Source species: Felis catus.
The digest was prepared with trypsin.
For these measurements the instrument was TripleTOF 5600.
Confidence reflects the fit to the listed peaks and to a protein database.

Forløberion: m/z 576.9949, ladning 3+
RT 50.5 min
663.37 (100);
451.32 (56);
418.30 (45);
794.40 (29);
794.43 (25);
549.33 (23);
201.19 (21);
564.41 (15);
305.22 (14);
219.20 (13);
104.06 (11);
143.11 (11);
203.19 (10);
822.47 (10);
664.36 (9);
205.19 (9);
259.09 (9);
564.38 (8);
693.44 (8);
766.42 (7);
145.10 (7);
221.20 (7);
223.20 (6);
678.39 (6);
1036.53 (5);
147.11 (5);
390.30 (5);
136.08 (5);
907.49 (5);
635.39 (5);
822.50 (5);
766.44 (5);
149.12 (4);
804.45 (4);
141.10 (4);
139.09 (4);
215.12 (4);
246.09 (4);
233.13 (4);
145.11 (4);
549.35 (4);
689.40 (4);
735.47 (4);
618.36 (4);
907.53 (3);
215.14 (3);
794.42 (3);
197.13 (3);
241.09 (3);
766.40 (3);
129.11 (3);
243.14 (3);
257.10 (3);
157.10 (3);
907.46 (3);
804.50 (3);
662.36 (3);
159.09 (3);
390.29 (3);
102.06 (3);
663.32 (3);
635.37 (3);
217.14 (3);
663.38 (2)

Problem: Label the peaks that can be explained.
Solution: 451.32 y1, 564.41 y2, 693.44 y3, 822.50 y4, 418.30 b1, 549.33 b2, 663.38 b3, 794.42 b4, 907.49 b5, 1036.53 b6, 390.30 a1, 635.39 a3

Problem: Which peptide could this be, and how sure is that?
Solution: (itraq8)-IMNMIEEIK(itraq8) (high)

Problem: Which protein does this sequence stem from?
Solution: BAR/IMD domain containing adaptor protein 2 like 1 (BAIAP2L1, A0ABI7WAD5), residues 239 to 247.

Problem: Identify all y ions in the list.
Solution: y1, y2, y3 and y4.

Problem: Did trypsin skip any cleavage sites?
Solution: No site was missed.